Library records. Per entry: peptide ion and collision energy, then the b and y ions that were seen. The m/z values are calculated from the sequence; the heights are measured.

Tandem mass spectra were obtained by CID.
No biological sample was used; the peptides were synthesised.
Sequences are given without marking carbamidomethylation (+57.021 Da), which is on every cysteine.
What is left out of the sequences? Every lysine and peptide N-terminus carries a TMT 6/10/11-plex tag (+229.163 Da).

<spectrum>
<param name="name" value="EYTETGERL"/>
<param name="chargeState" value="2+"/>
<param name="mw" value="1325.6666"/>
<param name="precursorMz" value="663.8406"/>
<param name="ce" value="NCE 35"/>
<mz>288.203 359.213 417.246 474.267 522.276 575.315 598.293 623.324 704.357 752.366 805.405 853.414 910.436 968.468 1039.478</mz>
<rel>18 24 2 5 17 81 78 19 6 100 20 30 18 45 57</rel>
<ion>"y_2" "b_1" "y_3" "y_4" "b_2" "y_5" "b_8++" "b_3" "y_6" "b_4" "y_7" "b_5" "b_6" "y_8" "b_7"</ion>
</spectrum>

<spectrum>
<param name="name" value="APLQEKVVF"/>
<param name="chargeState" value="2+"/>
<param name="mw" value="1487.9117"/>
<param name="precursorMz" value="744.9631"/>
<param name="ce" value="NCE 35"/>
<mz>301.207 398.260 511.344 563.355 594.863 612.889 639.403 662.424 721.481 768.445 850.524 978.582 1091.666 1188.719</mz>
<rel>20 1 3 28 3 71 4 100 10 7 5 4 2 53</rel>
<ion>"b_1" "b_2" "b_3" "b_6++" "y_8++" "b_7++" "b_4" "b_8++" "y_4" "b_5" "y_5" "y_6" "y_7" "y_8"</ion>
</spectrum>

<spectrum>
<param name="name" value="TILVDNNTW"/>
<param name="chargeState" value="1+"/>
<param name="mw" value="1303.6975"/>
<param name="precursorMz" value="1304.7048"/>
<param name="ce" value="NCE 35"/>
<mz>444.302 557.386 656.454 748.326 771.481 861.410 885.524 974.494 999.567 1100.615</mz>
<rel>17 34 39 1 100 2 20 2 37 53</rel>
<ion>"b_2" "b_3" "b_4" "y_6" "b_5" "y_7" "b_6" "y_8" "b_7" "b_8"</ion>
</spectrum>

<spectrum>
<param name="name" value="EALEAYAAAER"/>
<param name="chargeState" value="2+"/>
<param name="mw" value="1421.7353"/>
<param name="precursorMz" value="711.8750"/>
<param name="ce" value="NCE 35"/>
<mz>340.672 359.213 430.250 446.236 517.273 543.334 672.377 680.336 743.414 751.373 880.416 906.477 977.514 993.500 1048.551 1064.537 1119.588 1248.631</mz>
<rel>1 11 9 2 4 9 22 100 17 16 11 10 11 9 9 14 6 8</rel>
<ion>"y_6++" "b_1" "b_2" "y_4" "y_5" "b_3" "b_4" "y_6" "b_5" "y_7" "y_8" "b_6" "b_7" "y_9" "b_8" "y_10" "b_9" "b_10"</ion>
</spectrum>

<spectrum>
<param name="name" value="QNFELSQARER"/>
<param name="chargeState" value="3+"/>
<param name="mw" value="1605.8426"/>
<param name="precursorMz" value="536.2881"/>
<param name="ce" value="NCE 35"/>
<mz>175.119 230.635 266.154 304.162 330.183 358.229 373.699 430.241 460.263 472.272 494.762 531.300 568.296 619.340 625.318 652.351 659.358 716.873 746.390 748.383 859.474 861.467 948.499 1076.557</mz>
<rel>15 4 2 4 5 7 5 79 3 20 2 2 3 16 12 15 3 100 3 60 2 7 2 1</rel>
<ion>"y_1" "y_3++" "y_4++" "y_2" "y_5++" "b_1" "y_6++" "y_7++" "y_3" "b_2" "y_8++" "y_4" "y_9++" "b_3" "y_10++" "b_9++" "y_5" "b_10++" "y_6" "b_4" "y_7" "b_5" "b_6" "b_7"</ion>
</spectrum>

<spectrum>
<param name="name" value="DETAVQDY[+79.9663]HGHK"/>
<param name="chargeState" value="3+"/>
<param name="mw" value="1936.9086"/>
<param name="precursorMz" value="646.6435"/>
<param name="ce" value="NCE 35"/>
<mz>257.171 285.682 345.197 354.211 376.276 474.240 475.726 513.335 533.239 570.356 575.287 597.269 682.322 684.787 707.415 713.298 732.845 745.393 781.827 797.367 873.452 950.445 988.478 1065.472 1231.508 1368.567 1425.589</mz>
<rel>2 6 17 18 47 16 100 47 20 82 26 12 8 30 8 38 16 28 25 3 18 4 59 4 14 1 1</rel>
<ion>"y_2++" "y_3++" "b_1" "y_4++" "y_1" "b_2" "y_5++" "y_2" "y_6++" "y_3" "b_3" "y_7++" "y_9++" "b_9++" "y_4" "b_10++" "y_10++" "b_5" "b_11++" "y_11++" "b_6" "y_5" "b_7" "y_6" "b_8" "b_9" "b_10"</ion>
</spectrum>

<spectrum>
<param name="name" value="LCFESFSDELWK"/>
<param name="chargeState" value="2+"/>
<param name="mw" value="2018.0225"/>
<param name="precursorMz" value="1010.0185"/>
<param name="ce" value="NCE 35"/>
<mz>343.254 376.276 503.285 562.355 650.353 675.439 779.396 804.482 838.895 866.428 919.509 1013.496 1100.528 1153.609 1215.555 1240.641 1344.598 1369.684 1457.682 1516.752 1643.761 1676.783</mz>
<rel>14 30 21 44 15 33 55 100 5 27 16 7 12 22 95 49 37 17 35 13 15 23</rel>
<ion>"b_1" "y_1" "b_2" "y_2" "b_3" "y_3" "b_4" "y_4" "y_11++" "b_5" "y_5" "b_6" "b_7" "y_7" "b_8" "y_8" "b_9" "y_9" "b_10" "y_10" "b_11" "y_11"</ion>
</spectrum>

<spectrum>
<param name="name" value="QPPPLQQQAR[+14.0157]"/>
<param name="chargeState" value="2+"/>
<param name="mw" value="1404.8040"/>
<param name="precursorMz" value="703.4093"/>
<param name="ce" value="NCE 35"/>
<mz>358.229 427.746 455.282 476.272 516.289 524.799 644.347 762.471 854.484 890.530 951.537 1018.588 1048.590 1217.684</mz>
<rel>57 4 3 13 2 21 2 2 5 2 8 1 100 2</rel>
<ion>"b_1" "y_7++" "b_2" "y_8++" "y_4" "y_9++" "y_5" "b_5" "y_7" "b_6" "y_8" "b_7" "y_9" "b_9"</ion>
</spectrum>

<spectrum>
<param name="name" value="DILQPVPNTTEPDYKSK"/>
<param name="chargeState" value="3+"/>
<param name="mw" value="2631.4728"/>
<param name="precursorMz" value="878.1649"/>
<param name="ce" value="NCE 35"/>
<mz>345.197 376.276 410.786 458.281 463.308 492.318 549.832 571.365 598.358 662.879 699.424 713.403 763.927 796.477 820.566 869.475 895.545 919.009 967.535 983.629 1031.565 1085.593 1088.107 1098.656 1106.641 1129.109 1195.709 1207.688 1308.736 1324.751 1425.799 1437.779 1640.890 1649.858 1737.942</mz>
<rel>19 3 1 22 4 62 2 35 73 6 100 9 17 9 7 52 56 4 89 14 2 5 6 4 2 3 48 2 2 6 5 10 2 9 14</rel>
<ion>"b_1" "y_1" "y_3++" "b_2" "y_2" "y_4++" "y_5++" "b_3" "y_6++" "y_7++" "b_4" "y_8++" "y_9++" "b_5" "y_3" "y_11++" "b_6" "y_12++" "y_13++" "y_4" "y_14++" "b_15++" "y_15++" "y_5" "b_8" "b_16++" "y_6" "b_9" "b_10" "y_7" "y_8" "b_11" "y_10" "b_13" "y_11"</ion>
</spectrum>

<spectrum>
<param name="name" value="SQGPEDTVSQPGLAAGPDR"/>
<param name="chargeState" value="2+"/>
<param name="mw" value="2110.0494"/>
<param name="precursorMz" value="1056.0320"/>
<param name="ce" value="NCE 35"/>
<mz>317.202 387.199 427.230 444.220 445.261 502.282 515.257 586.294 599.335 699.378 728.378 756.400 843.405 853.453 944.452 981.511 1043.521 1068.543 1130.553 1167.612 1258.611 1268.659 1383.686 1412.686 1512.729 1525.770 1596.807 1609.782 1666.803 1667.844 1724.865 1936.945</mz>
<rel>4 1 5 5 14 9 6 8 1 3 15 4 100 69 12 6 7 23 9 10 38 93 14 3 1 6 6 11 16 16 2 10</rel>
<ion>"b_1" "y_3" "y_9++" "y_4" "b_2" "b_3" "y_5" "y_6" "b_4" "y_7" "b_5" "y_8" "b_6" "y_9" "b_7" "y_10" "b_8" "y_11" "b_9" "y_12" "b_10" "y_13" "y_14" "b_12" "y_15" "b_13" "b_14" "y_16" "y_17" "b_15" "b_16" "b_18"</ion>
</spectrum>